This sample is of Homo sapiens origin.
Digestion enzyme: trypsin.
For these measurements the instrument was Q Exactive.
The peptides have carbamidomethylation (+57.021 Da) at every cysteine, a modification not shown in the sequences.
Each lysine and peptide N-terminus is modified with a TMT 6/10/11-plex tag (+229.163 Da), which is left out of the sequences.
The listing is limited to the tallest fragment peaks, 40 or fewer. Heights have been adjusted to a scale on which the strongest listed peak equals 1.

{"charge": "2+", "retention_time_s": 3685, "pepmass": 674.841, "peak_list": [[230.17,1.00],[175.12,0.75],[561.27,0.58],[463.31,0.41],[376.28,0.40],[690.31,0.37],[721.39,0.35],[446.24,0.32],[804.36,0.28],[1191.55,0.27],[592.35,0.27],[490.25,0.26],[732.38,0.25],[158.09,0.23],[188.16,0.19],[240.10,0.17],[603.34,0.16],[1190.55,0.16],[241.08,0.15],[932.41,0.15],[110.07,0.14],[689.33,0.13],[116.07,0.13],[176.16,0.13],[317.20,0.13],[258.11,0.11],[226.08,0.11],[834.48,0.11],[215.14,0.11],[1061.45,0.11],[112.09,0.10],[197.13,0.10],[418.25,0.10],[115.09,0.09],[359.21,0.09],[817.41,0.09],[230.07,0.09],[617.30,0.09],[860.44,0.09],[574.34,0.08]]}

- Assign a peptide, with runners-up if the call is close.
  MELEQANER
Estimated confidence: very high, 99%
Other possibilities: none close

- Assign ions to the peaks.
  112.09 (immonium R-NH3) | 158.09 (y1-NH3) | 175.12 (y1) | 230.17 (whole tag) | 490.25 (b2) | 603.34 (b3) | 617.30 (y5) | 732.38 (b4) | 860.44 (b5)